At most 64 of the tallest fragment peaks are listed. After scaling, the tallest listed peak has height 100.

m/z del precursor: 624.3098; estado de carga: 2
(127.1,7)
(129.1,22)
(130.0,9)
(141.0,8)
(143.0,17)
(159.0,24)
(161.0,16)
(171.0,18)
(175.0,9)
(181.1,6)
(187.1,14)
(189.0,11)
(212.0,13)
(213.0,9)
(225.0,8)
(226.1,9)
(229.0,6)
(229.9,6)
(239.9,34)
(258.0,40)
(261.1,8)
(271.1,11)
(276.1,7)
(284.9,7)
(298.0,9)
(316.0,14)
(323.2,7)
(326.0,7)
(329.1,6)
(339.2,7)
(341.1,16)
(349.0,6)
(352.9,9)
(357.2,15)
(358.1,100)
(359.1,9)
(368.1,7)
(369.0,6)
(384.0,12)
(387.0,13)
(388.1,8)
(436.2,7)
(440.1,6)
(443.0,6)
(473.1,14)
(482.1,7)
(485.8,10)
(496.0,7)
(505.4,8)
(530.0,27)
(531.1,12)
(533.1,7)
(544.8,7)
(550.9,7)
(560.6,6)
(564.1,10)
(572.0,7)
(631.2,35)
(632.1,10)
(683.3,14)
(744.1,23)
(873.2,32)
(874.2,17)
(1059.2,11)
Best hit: STSVELTGDPNK
Confidence: secure
PTMs: none; Calculated monoisotopic mass: 1246.6041 Da; Precursor error: +0.8 ppm; Bond coverage: 9 of 11; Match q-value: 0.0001; Order taken from the database: S1-T2, N11-K12
Fragment assignments:
| m/z | ion |
|---|---|
| 161.0 | a2 |
| 171.0 | b2-H2O |
| 189.0 | b2 |
| 258.0 | b3-H2O |
| 261.1 | y2 |
| 276.1 | b3 |
| 316.0 | y6²⁺ |
| 341.1 | y3-NH3 |
| 358.1 | y3 |
| 359.1 | y3 13C |
| 473.1 | y4 |
| 530.0 | y5 |
| 531.1 | y5 13C |
| 631.2 | y6 |
| 632.1 | y6 13C |
| 744.1 | y7 |
| 873.2 | y8 |
| 874.2 | y8 13C |

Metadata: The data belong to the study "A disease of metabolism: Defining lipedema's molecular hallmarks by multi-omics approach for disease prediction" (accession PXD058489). Species of origin: Homo sapiens. Recorded for this sample: run type: fraction series; material: subcutaneous adipose tissue; fraction: gel slice 1. The protein sample was treated with trypsin for digestion. MS used: Orbitrap Fusion Lumos. Fragment masses are of low resolution, good to about 0.5 m/z.